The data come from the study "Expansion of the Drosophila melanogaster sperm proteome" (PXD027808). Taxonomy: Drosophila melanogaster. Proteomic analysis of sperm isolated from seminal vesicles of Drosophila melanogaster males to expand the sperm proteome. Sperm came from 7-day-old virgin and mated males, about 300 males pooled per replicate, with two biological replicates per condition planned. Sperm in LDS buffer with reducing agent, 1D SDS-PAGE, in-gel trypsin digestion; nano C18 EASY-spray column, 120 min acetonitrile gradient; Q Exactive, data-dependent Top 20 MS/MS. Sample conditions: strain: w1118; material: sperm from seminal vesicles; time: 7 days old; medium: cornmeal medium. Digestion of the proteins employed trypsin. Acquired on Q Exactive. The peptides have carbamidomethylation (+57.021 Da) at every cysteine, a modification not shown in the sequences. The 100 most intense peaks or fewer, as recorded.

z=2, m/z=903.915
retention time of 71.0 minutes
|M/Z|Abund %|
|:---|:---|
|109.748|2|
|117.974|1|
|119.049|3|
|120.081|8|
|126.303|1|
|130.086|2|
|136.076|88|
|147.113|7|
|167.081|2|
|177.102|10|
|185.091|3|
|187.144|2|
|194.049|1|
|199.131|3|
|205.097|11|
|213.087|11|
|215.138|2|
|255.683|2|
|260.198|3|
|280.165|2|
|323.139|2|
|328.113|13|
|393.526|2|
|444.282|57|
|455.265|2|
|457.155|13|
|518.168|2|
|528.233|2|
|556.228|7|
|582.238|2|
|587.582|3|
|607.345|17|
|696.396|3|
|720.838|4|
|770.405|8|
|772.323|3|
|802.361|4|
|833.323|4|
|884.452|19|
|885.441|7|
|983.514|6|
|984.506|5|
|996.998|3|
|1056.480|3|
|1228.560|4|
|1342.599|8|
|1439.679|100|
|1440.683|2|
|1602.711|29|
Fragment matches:
* 1439.68 = y12
* 136.08 = immonium Y
* 444.28 = y4
* 1602.71 = y13
* 884.45 = y7
* 607.35 = y5
* 328.11 = internal PDD
* 457.16 = internal PDDE
* 205.10 = b2
* 213.09 = internal PD
* 177.10 = a2
* 120.08 = immonium F
* 770.41 = y6
* 1342.60 = y11
* 147.11 = y1
* 556.23 = internal PDDEV
* 983.51 = y8
* 185.09 = internal PS
* 260.20 = y2
* 1440.68 = y12 iso1
* 167.08 = internal PS-H2O
* 130.09 = y1-NH3
Possible sequences:
#1 GFYPDDEVNYYPSLK	very strong
PTMs: none | Chemical formula: C85H115N17O27 | Monoisotopic mass: 1805.8148 Da | Explained intensity: 85% | Cleavages seen: 10 of 14 | Protein match: Dynein heavy chain at 16F (Dhc16F, Q9VWZ3) | Order not fixed by the main ion series: G1-F2, D5-E7, P12-S13